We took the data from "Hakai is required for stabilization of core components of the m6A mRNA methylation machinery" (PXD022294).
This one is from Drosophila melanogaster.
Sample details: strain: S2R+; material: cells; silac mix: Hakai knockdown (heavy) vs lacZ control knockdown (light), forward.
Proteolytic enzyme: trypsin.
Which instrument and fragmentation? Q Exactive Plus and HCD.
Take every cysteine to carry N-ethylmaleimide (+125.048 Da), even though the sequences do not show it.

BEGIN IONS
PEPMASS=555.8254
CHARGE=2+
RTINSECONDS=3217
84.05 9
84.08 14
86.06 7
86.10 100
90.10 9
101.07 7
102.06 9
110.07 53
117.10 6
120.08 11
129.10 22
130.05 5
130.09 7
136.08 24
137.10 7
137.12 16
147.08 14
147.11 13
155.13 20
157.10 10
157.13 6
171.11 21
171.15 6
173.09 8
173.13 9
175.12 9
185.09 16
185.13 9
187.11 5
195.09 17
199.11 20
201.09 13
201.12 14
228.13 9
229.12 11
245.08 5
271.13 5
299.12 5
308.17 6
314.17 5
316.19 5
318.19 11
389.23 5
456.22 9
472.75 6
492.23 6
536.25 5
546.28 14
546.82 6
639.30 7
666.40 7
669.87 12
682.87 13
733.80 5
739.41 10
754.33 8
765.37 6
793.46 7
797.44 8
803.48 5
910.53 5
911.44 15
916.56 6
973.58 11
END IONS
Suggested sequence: HGLLTTVAYK(+8)
Confidence in the match: 80%
Measured neutral mass: 1109.636 Da
Labelled peaks:
immonium L/I: 86.10
immonium H: 110.07
immonium Y: 136.08
y1-H2O: 137.12
y1: 155.13
b2: 195.09
b3: 308.17
int(LTT): 316.19
y2: 318.19
y3: 389.23
precursor-H2O 2+: 546.82
b8: 793.46
y7: 803.48
y8: 916.56
y9: 973.58